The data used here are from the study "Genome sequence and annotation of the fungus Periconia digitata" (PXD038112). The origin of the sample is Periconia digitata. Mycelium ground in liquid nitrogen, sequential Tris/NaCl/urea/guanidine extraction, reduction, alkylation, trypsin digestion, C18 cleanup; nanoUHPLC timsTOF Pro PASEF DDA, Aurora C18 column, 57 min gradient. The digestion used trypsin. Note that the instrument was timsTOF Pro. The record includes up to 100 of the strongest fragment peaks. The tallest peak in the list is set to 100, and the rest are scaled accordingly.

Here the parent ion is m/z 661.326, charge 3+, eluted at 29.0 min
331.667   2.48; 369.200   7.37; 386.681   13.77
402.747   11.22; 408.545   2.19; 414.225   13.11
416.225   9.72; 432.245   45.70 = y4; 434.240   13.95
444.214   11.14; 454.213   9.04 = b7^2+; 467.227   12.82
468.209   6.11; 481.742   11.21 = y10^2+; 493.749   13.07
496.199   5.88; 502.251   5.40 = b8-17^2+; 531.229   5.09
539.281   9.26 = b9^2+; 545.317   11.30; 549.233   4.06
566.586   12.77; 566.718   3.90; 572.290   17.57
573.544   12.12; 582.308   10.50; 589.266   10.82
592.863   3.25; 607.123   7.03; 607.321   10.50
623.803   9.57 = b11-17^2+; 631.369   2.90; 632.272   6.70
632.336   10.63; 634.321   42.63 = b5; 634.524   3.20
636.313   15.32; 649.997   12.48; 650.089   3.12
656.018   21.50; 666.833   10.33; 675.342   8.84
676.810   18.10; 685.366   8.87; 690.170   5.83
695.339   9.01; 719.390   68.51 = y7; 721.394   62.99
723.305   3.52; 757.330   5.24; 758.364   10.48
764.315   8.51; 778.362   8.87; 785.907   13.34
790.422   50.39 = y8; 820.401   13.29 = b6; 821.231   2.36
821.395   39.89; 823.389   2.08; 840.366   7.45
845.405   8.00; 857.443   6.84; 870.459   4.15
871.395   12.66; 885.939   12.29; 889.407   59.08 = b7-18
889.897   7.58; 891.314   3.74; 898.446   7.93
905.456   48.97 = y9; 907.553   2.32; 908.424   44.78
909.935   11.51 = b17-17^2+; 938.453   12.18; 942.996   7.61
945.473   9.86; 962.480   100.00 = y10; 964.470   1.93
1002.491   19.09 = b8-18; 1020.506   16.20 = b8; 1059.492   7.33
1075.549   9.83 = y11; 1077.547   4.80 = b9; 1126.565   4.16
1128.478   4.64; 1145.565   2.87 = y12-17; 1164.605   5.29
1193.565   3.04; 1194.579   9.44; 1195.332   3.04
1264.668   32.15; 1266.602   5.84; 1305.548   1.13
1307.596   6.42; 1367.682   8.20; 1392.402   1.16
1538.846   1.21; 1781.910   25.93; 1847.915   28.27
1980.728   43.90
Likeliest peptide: KYENVWSIGDASSLPTSK
How sure: 90%
Formula: C88H136N22O30
Calculated monoisotopic mass: 1980.9793 Da
Cleavages seen: 8 of 17
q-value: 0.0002
Source protein: FAD/NAD(P)-binding domain-containing protein (PDIGIT_LOCUS9932, A0A9W4UII8)
Residues: 312-329
Organism: Periconia digitata
Precursor neutral mass: 1980.956 Da
Stretches of unproven order: K1-V5, S12-L14, P15-K18